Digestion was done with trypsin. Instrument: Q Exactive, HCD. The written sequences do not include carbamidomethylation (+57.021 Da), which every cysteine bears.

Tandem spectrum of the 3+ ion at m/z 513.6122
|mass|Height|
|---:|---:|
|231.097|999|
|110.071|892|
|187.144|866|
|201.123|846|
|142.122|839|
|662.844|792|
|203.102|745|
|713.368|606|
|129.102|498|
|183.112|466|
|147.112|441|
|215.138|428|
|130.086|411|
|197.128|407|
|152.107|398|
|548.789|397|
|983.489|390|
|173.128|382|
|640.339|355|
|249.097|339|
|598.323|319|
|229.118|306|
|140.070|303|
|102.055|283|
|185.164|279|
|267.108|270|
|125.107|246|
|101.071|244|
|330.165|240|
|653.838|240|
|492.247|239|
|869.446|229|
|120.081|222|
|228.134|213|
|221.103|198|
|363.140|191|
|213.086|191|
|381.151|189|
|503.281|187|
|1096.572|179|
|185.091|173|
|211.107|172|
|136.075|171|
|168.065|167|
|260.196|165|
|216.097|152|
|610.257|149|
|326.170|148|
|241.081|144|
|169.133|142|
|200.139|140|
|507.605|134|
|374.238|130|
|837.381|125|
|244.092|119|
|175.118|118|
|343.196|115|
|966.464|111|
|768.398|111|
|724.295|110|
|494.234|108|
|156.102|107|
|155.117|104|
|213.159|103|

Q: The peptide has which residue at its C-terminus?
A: It is lysine (K).

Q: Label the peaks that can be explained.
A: y1 (147.112); y2 (260.196); y3 (374.238); y4 (503.281); y5 (640.339); y6 (768.398); y7 (869.446); y8 (983.489); y8²⁺ (492.247); y9 (1096.572); y9²⁺ (548.789); y10²⁺ (598.323); y11²⁺ (662.844); y12²⁺ (713.368); b2 (215.138); y1-H2O (129.102); y1-NH3 (130.086); y8-NH3 (966.464); y11-H2O²⁺ (653.838); b2-H2O (197.128); b3-H2O (326.170); a2 (187.144); precursor-H2O³⁺ (507.605); int. VI-CO (185.164); int. IN-CO (200.139); int. EV-CO (201.123); int. TE-CO (203.102); int. EV-H2O (211.107); int. TE-H2O (213.086); int. VI (213.159); int. NT (216.097); int. IN (228.134); int. EV (229.118); int. TE (231.097); int. EN (244.092); int. HE-H2O (249.097); int. HE (267.108); int. TEV (330.165); int. HEN-H2O (363.140); int. HEN (381.151); int. HENI (494.234); immonium Q (101.071); immonium E (102.055); immonium H (110.071)

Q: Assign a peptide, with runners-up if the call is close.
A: LTEVINTQHENIK - 99%

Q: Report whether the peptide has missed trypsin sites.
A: Count: 0.

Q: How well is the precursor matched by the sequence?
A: Calculation gives m/z 513.6106, hence an error of +3.1 ppm.

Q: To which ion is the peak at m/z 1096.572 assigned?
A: The ion y9 gives the peak at m/z 1096.572; it corresponds to the last 9 residues (INTQHENIK), charge 1+.

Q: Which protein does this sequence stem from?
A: Glycerol-3-phosphate dehydrogenase [NAD(+)] (Bm13970, A0A1I9G4K6), residues 72 to 84.